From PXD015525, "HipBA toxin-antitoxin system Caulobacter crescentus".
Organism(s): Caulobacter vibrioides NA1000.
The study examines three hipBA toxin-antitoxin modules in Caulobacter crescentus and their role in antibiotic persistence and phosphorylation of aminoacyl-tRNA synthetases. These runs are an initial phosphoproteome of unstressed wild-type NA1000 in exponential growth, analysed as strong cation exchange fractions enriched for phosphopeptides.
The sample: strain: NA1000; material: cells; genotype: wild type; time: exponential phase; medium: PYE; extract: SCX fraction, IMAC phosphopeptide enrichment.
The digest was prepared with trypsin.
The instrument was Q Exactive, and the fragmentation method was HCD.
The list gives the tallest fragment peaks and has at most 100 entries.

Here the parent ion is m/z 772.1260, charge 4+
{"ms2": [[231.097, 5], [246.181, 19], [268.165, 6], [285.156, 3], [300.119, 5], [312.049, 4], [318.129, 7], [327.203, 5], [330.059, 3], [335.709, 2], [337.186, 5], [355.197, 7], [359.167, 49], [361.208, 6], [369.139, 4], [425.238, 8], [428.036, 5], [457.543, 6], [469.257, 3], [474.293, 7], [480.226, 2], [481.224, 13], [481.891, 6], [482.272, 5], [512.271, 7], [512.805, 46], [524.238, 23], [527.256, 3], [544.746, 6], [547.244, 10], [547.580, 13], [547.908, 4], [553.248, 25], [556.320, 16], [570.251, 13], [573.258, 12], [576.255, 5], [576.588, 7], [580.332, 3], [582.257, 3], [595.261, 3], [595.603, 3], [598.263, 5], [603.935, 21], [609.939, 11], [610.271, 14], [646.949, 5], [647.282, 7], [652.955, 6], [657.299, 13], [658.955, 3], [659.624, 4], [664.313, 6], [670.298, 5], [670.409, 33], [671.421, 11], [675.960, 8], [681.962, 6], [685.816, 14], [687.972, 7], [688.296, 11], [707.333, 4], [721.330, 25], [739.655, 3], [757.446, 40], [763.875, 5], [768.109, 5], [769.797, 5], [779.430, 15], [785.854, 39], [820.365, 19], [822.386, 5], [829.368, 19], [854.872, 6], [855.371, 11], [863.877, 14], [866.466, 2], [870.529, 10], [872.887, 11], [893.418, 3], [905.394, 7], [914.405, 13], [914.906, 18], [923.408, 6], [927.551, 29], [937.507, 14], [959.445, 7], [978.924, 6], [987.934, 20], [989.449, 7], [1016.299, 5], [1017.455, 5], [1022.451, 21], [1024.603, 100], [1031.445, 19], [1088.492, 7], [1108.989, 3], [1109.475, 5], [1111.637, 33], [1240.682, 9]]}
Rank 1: RSDPAHSAHEGPAGAESSTESPGLSPVLDVK
How sure: 99%
Molecular formula: C129H205N39O49; Calculated mass: 3084.4748 Da; Intensity explained: 72%; Bond coverage: 23 of 30; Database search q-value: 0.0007; Order taken from the database: R1-D3, P4-A5, S7-A8, P12-A13, P26-V27, V30-K31
Interpreted peaks: 246.181 y2; 361.208 y3; 474.293 y4; 670.409 y6; 335.709 y6^2; 757.446 y7; 870.529 y8; 927.551 y9; 1024.603 y10; 512.805 y10^2; 1111.637 y11; 556.320 y11^2; 1240.682 y12; 359.167 b3; 527.256 b5; 664.313 b6; 822.386 b8; 959.445 b9; 480.226 b9^2; 1088.492 b10; 544.746 b10^2; 573.258 b11^2; 657.299 b13^2; 685.816 b14^2; 457.543 b14^3; 721.330 b15^2; 481.224 b15^3; 785.854 b16^2; 524.238 b16^3; 829.368 b17^2; 553.248 b17^3; 872.887 b18^2; 582.257 b18^3; 923.408 b19^2; 987.934 b20^2; 658.955 b20^3; 1031.445 b21^2; 687.972 b21^3; 647.282 b6-NH3; 820.365 b17-H2O^2; 863.877 b18-H2O^2; 914.405 b19-H2O^2; 914.906 b19-NH3^2; 978.924 b20-H2O^2; 1022.451 b21-H2O^2; 231.097 internal TE; 268.165 internal PGL; 300.119 internal SDP; 318.129 internal STE; 355.197 internal SPGL; 425.238 internal PVLD